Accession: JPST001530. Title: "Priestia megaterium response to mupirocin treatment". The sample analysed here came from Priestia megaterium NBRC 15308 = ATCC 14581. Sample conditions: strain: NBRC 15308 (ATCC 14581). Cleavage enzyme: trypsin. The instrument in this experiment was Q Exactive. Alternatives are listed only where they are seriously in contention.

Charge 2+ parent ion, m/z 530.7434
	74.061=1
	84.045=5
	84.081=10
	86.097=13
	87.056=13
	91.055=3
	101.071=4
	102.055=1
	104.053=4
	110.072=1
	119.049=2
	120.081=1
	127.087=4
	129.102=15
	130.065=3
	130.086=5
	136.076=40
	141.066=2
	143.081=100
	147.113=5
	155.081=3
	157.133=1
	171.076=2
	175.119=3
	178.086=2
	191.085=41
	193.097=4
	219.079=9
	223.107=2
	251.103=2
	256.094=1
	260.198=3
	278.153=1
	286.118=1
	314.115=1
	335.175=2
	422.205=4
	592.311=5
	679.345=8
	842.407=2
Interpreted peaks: 147.113 y1 +K; 278.153 y2 +M; 335.175 y3 +G; 422.205 y4 +S; 592.311 y6 +GI; 679.345 y7 +S; 842.407 y8 +Y; 219.079 b2 +SM; 129.102 y1-H2O; 130.086 y1-NH3; 191.085 a2; 223.107 internal-YS-CO; 251.103 internal-YS; 84.081 K-NH3 immonium; 86.097 L/I immonium; 104.053 M immonium; 136.076 Y immonium
Putative IDs:
* SMYSGISGMK | high
Mods: none | Molecular formula: C44H73N11O15S2 | Calculated monoisotopic mass: 1059.4729 Da | Matched intensity: 51% | Backbone bonds with an ion: 7 of 9 | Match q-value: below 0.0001 | Precursor neutral mass: 1059.472 Da